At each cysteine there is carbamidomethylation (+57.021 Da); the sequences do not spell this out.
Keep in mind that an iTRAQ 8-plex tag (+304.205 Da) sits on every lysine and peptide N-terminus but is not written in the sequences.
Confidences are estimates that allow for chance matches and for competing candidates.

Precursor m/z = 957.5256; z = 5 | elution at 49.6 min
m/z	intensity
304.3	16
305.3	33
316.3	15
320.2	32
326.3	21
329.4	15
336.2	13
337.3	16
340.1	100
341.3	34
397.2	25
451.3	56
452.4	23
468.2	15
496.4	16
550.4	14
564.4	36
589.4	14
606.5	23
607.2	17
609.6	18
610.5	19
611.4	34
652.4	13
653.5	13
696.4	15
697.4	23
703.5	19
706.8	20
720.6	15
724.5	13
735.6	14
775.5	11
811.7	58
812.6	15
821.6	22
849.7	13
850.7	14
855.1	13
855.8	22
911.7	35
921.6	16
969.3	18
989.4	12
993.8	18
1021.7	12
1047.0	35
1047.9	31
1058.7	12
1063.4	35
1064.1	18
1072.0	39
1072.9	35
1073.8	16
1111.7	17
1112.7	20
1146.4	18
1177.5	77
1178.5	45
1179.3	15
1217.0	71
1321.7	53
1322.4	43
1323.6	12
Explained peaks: 451.3 = y1+ +K, 564.4 = y2+ +L, 720.6 = y4+ +GV, 849.7 = y5+ +E, 855.1 = y10++, 911.7 = y11++ +I, 969.3 = y12++ +D, 1217.0 = y17++, 1321.7 = y19++ +PL, 606.5 = b3+ +TAE, 735.6 = b4+ +E, 1072.0 = b15++, 703.5 = y4-NH3+, 811.7 = y17+++ or y9++, 452.4 = y1+ isotope
Peptide: TAEEM[Oxidation]KVAENGAQSAPLPLEGVDISPKQDEGVLK
Est. probability: 0.90
Molecular formula: C180[13C]28H348N52[15N]4O68S | Matched intensity: 30% | Cleavages seen: 11 of 33 | Protein: Peptidyl-prolyl cis-trans isomerase FKBP4 (Fkbp4, Q9QVC8) | Location: 2-35 | Observed mass: 4782.592 Da | Residues the ladder does not order: T1-E3, M5-A15, P16-L17, P18-V22, S25-D29, G31-V32

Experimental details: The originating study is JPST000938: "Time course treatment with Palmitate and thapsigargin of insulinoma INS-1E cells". Organism(s): Rattus rattus. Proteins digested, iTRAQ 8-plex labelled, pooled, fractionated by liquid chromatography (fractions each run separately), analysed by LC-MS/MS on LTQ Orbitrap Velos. Experimental condition: material: INS-1E insulinoma cells; strain: INS-1E. Digested with trypsin. MS instrument: LTQ Orbitrap Velos | fragmentation: CID. Low-resolution MS/MS; allow 0.5 m/z on fragment masses.